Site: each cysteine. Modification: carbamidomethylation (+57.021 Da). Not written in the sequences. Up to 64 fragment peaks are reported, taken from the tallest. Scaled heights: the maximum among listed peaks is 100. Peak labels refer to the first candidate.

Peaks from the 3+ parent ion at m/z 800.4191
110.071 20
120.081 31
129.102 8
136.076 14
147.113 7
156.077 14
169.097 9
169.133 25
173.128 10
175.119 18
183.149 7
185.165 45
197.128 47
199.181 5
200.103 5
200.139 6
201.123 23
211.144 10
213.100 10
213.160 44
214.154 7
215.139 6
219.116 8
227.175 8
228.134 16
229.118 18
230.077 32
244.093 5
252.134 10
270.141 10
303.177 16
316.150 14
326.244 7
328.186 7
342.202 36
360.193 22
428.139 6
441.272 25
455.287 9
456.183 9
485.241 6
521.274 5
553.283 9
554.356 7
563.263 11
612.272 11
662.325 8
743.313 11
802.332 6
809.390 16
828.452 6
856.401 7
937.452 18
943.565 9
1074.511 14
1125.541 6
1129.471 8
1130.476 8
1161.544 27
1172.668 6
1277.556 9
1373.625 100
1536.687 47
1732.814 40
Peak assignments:
ion	m/z
y11	1373.63
y12	1536.69
int(PV)	197.13
a2	185.17
b2	213.16
y14	1732.81
int(LLD)	342.20
F immonium	120.08
y9	1161.54
int(PV-CO)	169.13
b4	441.27
int(LD-CO)	201.12
int(PVY)	360.19
H immonium	110.07
y1	175.12
int(LD)	229.12
y7	937.45
y6	809.39
y2	303.18
Y immonium	136.08
y8	1074.51
y4	563.26
int(LP)	211.14
int(LLDI)	455.29
int(LL)	227.18
y5	662.33
b5	554.36
b3	326.24
int(LP-CO)	183.15
int(LL-CO)	199.18
Sequence: VLLDILPVYPDSHQFVMEQR, confident, 99%
Chemical formula: C110H171N27O31S
Calculated mass: 2398.2355 Da
Matched intensity: 70%
Bonds covered: 15 of 19
Source protein: TBC1 domain family member 7 (LOC118270703, A0A2H1WJB3)
Position in protein: 79-98
Species: Spodoptera frugiperda
Residues whose order the peaks leave open: V1-L2, P7-V8, P10-D11, M17-E18

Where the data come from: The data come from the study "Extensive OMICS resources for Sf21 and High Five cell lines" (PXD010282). Organisms in this study: Spodoptera frugiperda and Trichoplusia ni. Experimental condition: strain: Sf21; material: cells; extract: tryptic peptides, high pH reversed-phase prefractionated; method: MaxQuant Andromeda peak list, HCD FTMS. enzyme=trypsin. Fragment peaks have been charge-reduced to 1+ wherever their charge could be determined.